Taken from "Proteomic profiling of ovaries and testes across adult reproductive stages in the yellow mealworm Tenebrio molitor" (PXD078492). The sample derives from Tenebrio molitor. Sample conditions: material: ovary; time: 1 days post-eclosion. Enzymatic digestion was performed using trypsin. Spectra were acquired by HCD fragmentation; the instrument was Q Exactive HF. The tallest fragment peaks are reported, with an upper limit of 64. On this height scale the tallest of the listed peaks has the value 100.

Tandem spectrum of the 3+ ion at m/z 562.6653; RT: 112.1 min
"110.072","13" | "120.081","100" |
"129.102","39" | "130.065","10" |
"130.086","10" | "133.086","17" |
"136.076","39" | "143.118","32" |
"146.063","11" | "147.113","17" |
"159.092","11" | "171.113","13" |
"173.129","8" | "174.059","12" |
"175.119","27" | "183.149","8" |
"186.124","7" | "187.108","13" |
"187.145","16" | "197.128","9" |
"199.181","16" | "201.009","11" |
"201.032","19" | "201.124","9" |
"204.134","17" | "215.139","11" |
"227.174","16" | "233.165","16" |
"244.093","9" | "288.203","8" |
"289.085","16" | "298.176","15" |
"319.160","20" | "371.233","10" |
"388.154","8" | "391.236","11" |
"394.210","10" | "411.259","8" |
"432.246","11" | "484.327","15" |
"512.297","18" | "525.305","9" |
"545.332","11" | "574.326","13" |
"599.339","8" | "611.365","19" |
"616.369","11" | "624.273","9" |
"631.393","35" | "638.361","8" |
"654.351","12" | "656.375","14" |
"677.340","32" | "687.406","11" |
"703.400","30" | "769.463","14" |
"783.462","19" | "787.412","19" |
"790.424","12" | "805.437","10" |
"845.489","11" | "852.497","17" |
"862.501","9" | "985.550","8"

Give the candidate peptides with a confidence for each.
LREGVTLTLSALIDGK (prob. 0.99)

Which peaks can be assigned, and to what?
[(147.113, "y1"), (204.134, "y2"), (319.160, "y3"), (432.246, "y4"), (545.332, "y5"), (616.369, "y6"), (703.400, "y7"), (656.375, "b6"), (769.463, "b7"), (129.102, "y1-H2O"), (130.086, "y1-NH3"), (186.124, "y2-H2O"), (187.108, "y2-NH3"), (599.339, "y6-NH3"), (638.361, "b6-H2O"), (852.497, "b8-H2O")]

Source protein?
Voltage-dependent anion-selective channel (GEV33_012899, A0A8J6H801), residues 374 to 389.

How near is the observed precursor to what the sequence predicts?
Theoretical m/z 562.6647; mass error +1.0 ppm.

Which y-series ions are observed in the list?
y1, y2, y3, y4, y5, y6 and y7.

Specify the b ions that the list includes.
b6 and b7.